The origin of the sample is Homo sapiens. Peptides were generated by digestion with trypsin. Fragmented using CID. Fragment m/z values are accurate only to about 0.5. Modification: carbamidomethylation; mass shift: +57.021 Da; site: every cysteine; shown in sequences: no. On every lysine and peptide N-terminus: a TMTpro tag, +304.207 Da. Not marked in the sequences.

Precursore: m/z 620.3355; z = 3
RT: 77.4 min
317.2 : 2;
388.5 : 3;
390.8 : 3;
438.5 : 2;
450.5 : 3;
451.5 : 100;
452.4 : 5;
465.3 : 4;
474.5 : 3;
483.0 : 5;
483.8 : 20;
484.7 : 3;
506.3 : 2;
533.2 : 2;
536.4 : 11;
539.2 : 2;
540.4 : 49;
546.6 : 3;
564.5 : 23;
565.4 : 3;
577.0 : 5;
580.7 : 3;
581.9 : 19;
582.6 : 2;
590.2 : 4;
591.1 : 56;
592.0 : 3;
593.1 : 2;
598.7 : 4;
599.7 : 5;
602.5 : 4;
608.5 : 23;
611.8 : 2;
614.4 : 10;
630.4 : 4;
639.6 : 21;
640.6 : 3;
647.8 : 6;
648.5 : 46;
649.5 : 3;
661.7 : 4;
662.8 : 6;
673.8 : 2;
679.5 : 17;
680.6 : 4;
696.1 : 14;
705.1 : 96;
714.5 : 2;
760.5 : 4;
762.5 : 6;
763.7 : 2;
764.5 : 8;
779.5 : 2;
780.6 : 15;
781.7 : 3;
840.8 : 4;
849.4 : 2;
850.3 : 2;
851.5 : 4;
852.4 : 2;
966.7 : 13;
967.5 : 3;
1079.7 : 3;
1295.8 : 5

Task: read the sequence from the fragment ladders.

Neutral mass 1857.985 Da (precursor m/z 620.3355, 3+).

y ions in order from the C-terminus, measured from water plus a proton (19.018):
y1 451.5: +432.5 = K(+304.21)
y2 564.5: +113.0 = L/I
y3 679.5: +115.0 = D
y4 780.6: +101.1 = T
Last y -> MH+ (whole peptide): 1078.4 = an unread stretch

b ladder, starting at 1.007 for a proton, read from the N-terminus:
b1 465.3: +464.3 = C(+57.02) with the terminal +304.21
b2 536.4: +71.1 = A
b4 764.5: +228.1 = possibly D + L/I, or E + V, or M + P, or N + N
b5 851.5: +87.0 = S
b6 966.7: +115.2 = D
b7 1079.7: +113.0 = L/I
b9 1295.8: +216.1 = possibly D + T, or E + S
Delta (MH+ - H2O - last b): 545.2 = possibly K(+304.21) + L/I

Putting the steps together: CA(228.1 Da)SDLTDLK. This is not a full sequence. Any L could be I.

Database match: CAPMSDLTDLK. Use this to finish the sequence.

PM weighs 228.093, for the gap of 228.1.
Total: 1857.983 Da calculated, 1857.985 Da from the precursor.

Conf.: 99%
Peak assignments:
m/z 451.5: y(1)
m/z 705.1: b(10)++
m/z 591.1: b(8)++
m/z 540.4: b(7)++
m/z 648.5: b(9)++
m/z 564.5: y(2)
m/z 639.6: b(9)-H2O++
m/z 483.8: b(6)++
m/z 581.9: b(8)-H2O++
m/z 679.5: y(3)
m/z 780.6: y(4)
m/z 696.1: b(10)-H2O++
m/z 966.7: b(6)
m/z 536.4: b(2)
m/z 764.5: b(4)
m/z 762.5: y(4)-H2O
m/z 452.4: y(1) iso1
m/z 1295.8: b(9)
m/z 465.3: b(1)
m/z 851.5: b(5)
m/z 680.6: y(3) iso1
m/z 967.5: b(6) iso1
m/z 565.4: y(2) iso1
m/z 1079.7: b(7)
m/z 781.7: y(4) iso1
m/z 546.6: y(2)-H2O
m/z 852.4: b(5) iso1